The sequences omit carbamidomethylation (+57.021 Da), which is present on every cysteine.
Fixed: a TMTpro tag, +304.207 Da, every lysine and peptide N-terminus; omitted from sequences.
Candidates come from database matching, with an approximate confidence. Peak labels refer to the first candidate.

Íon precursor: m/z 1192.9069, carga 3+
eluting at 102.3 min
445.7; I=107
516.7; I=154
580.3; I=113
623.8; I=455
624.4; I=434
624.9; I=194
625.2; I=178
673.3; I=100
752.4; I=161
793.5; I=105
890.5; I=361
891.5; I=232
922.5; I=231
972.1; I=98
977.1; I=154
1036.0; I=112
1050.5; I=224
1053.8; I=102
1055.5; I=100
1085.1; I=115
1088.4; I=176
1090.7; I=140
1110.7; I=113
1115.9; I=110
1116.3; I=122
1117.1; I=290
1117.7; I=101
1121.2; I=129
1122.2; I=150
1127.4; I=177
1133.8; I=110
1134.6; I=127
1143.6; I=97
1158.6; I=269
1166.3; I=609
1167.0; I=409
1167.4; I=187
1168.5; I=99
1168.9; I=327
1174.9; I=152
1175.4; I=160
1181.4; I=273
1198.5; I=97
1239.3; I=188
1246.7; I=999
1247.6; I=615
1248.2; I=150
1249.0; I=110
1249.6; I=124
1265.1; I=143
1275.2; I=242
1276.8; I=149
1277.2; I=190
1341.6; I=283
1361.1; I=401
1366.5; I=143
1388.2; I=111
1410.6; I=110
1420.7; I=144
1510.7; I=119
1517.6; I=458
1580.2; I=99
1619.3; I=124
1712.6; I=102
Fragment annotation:
793.5  y5
890.5  y6
445.7  y6++
1050.5  y7
1246.7  y9
623.8  y9++
1090.7  y17++
580.3  b3
752.4  b5
922.5  b7
1510.7  b12
1088.4  b17++
1116.3  b18++
1166.3  b19++
891.5  y6 isotope
1247.6  y9 isotope
Proposed peptide: GFAGDGILCSDIDECEMGVPVCPPASSK (strong, 90%)
PTMs: only the fixed ones; Molecular formula: C139[13C]14H244N34[15N]4O51S4; Calculated mass: 3575.6902 Da; Precursor mass error: +2.4 ppm; Matched intensity: 36%

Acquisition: Species of origin: Macaca mulatta. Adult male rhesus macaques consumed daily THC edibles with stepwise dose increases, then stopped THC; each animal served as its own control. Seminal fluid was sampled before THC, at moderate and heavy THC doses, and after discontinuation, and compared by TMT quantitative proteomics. Experimental condition: run type: fraction series; material: seminal fluid; mixed conditions: pre-THC, moderate THC, heavy THC and post-discontinuation samples plus pooled reference. enzyme=trypsin. These spectra were measured on Orbitrap Fusion. The fragment scans are low resolution (about ±0.5 m/z).